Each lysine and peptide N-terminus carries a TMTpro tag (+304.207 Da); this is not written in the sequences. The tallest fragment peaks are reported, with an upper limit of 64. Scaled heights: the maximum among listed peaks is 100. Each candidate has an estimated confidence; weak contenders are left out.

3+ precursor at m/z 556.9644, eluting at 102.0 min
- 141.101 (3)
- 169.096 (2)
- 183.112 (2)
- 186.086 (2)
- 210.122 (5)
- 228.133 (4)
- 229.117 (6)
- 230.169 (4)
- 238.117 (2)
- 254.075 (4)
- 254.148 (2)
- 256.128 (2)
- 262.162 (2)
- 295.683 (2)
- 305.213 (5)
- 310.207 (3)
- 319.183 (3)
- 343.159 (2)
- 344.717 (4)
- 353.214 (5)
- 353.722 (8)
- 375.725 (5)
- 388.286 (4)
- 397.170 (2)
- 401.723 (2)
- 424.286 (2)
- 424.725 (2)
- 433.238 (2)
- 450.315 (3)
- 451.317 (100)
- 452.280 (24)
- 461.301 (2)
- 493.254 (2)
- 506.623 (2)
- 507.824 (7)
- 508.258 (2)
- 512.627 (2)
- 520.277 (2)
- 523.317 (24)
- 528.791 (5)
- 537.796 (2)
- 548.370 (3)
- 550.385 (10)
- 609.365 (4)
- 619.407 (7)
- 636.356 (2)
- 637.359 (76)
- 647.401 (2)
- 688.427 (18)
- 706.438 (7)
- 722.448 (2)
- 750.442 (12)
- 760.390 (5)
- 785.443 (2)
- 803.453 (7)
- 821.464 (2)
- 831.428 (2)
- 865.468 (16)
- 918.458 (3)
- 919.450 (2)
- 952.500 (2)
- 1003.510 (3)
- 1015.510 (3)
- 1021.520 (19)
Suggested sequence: FANLDSS(ph)VK [almost certain, 99%]
Formula: C59[13C]14H120N13[15N]4O24P | Calculated monoisotopic mass: 1667.8781 Da | Backbone bonds with an ion: 8 of 8
Assignments:
- 141.101 (3) <unknown>
- 169.096 (2) <unknown>
- 183.112 (2) <unknown>
- 186.086 (2) <internal AN>
- 210.122 (5) <unknown>
- 228.133 (4) <internal NL>
- 229.117 (6) <internal LD>
- 230.169 (4) <unknown>
- 238.117 (2) <unknown>
- 254.075 (4) <unknown>
- 254.148 (2) <unknown>
- 256.128 (2) <unknown>
- 262.162 (2) <unknown>
- 295.683 (2) <unknown>
- 305.213 (5) <tag ion>
- 310.207 (3) <y3-98^2>
- 319.183 (3) <unknown>
- 343.159 (2) <internal NLD>
- 344.717 (4) <unknown>
- 353.214 (5) <unknown>
- 353.722 (8) <y4-98^2>
- 375.725 (5) <unknown>
- 388.286 (4) <unknown>
- 397.170 (2) <unknown>
- 401.723 (2) <unknown>
- 424.286 (2) <a1>
- 424.725 (2) <unknown>
- 433.238 (2) <unknown>
- 450.315 (3) <unknown>
- 451.317 (100) <y1>
- 452.280 (24) <b1>
- 461.301 (2) <unknown>
- 493.254 (2) <unknown>
- 506.623 (2) <unknown>
- 507.824 (7) <unknown>
- 508.258 (2) <unknown>
- 512.627 (2) <unknown>
- 520.277 (2) <unknown>
- 523.317 (24) <b2>
- 528.791 (5) <unknown>
- 537.796 (2) <unknown>
- 548.370 (3) <unknown>
- 550.385 (10) <y2>
- 609.365 (4) <a3>
- 619.407 (7) <y3-98>
- 636.356 (2) <unknown>
- 637.359 (76) <b3>
- 647.401 (2) <unknown>
- 688.427 (18) <unknown>
- 706.438 (7) <y4-98>
- 722.448 (2) <a4>
- 750.442 (12) <b4>
- 760.390 (5) <unknown>
- 785.443 (2) <unknown>
- 803.453 (7) <unknown>
- 821.464 (2) <y5-98>
- 831.428 (2) <unknown>
- 865.468 (16) <b5>
- 918.458 (3) <unknown>
- 919.450 (2) <unknown>
- 952.500 (2) <b6>
- 1003.510 (3) <unknown>
- 1015.510 (3) <unknown>
- 1021.520 (19) <b7-98>

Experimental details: Sample details: fraction: 5. Digestion protease: trypsin. The experiment used HCD for fragmentation.